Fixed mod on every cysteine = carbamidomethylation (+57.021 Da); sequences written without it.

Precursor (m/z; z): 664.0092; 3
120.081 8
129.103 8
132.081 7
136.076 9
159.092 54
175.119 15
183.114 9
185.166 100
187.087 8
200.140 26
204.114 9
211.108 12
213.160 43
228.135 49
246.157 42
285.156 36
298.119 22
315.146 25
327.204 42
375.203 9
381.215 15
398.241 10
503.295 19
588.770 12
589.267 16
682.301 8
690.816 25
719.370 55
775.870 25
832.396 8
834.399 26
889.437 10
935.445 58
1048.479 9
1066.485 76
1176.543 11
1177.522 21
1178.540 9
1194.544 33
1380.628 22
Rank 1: VLNLGLWQMTDSEKEAR
Estimated probability: 99%
Modifications: none
Elemental formula: C86H140N24O28S
Precursor mass error: +3.4 ppm
Cleavages seen: 13 of 16
Protein: F-box/LRR-repeat protein 14 (FBXL14, Q8N1E6)
Residues: 385-401
Precursor neutral mass: 1989.006 Da
Residues the ladder does not order: V1-L2, G5-L6, S12-E13
Peak labels: a2 at 185.166, y9 at 1066.485, y8 at 935.445, y6 at 719.370, imm W at 159.092, internal-LN at 228.135, b2 at 213.160, y2 at 246.157, b3 at 327.204, internal-NLG at 285.156, y10 at 1194.544, y7 at 834.399, internal-LN-CO at 200.140, y11(2+) at 690.816, y13(2+) at 775.870, internal-WQ at 315.146, y11 at 1380.628, y10-NH3 at 1177.522, y4 at 503.295, y10-NH3(2+) at 589.267, y1 at 175.119, y10-H2O(2+) at 588.770, y10-H2O at 1176.543, y15(2+) at 889.437, internal-LNLG at 398.241, y3 at 375.203, y9-H2O at 1048.479, y11-NH3(2+) at 682.301

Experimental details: The sample is from Homo sapiens. Proteolysis was carried out with trypsin. MS2 fragmentation method: HCD.